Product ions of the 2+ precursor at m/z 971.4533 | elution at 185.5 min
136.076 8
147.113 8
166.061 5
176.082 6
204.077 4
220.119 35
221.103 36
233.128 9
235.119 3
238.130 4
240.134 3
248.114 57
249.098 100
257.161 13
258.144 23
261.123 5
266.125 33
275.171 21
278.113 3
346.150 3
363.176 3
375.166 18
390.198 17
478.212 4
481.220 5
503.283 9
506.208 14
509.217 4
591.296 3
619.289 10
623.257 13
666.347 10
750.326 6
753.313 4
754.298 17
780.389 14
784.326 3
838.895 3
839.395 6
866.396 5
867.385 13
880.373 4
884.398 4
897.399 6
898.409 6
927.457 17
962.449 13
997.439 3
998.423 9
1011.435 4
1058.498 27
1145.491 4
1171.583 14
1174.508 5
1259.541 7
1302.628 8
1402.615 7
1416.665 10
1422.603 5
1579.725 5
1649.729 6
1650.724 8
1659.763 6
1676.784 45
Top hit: QHPYNMIMFNYLDQK [99%]
Modified residues: none | Calculated mass: 1940.8913 Da | Error: +0.4 ppm | Intensity explained: 82% | Cleavages seen: 13 of 14 | Protein match: Antiviral innate immune response receptor RIG-I (RIGI, O95786) | Organism: Homo sapiens | Measured neutral mass: 1940.892 Da
Matched peaks: b(2)-17 = 249.098, b(2)-18 = 248.114, y(13) = 1676.784, b(2) = 266.125, y(8) = 1058.498, y(2)-17 = 258.144, y(2) = 275.171, internal PYN = 375.166, y(7) = 927.457, y(3) = 390.198, b(6)-17 = 754.298, y(6) = 780.389, internal PYNM = 506.208, y(9) = 1171.583, y(2)-18 = 257.161, precursor-18^2 = 962.449, b(7)-17 = 867.385, b(5)-17 = 623.257, y(5) = 666.347, y(11) = 1416.665, internal PYNMI = 619.289, internal PY-28 = 233.128, y(4) = 503.283, b(8)-17 = 998.423, y(10) = 1302.628, b(13)-18 isotope = 1650.724, Imm-Y = 136.076, y(1) = 147.113, b(10)-17 = 1259.541, y(13)^2 isotope = 839.395, b(14)^2 = 898.409, b(13)-18 = 1649.729, y(13)-17 = 1659.763, internal PY = 261.123, b(7)-18 = 866.396, y(12) = 1579.725, b(11)-17 = 1422.603, a(2) = 238.130, b(4)-17 = 509.217, b(6)-18 = 753.313, b(9)-17 = 1145.491, b(8)-18 = 997.439, internal HP = 235.119, internal YN = 278.113, b(3) = 363.176, y(13)^2 = 838.895, b(3)-17 = 346.150

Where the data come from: The sample is from Homo sapiens. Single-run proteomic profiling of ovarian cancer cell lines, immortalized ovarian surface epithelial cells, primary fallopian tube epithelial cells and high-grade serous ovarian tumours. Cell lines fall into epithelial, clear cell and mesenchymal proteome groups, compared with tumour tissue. Recorded for this sample: material: high-grade serous ovarian tumour tissue; clinical group: high-grade serous ovarian cancer. The proteins were cleaved with trypsin. The spectra were recorded with HCD fragmentation.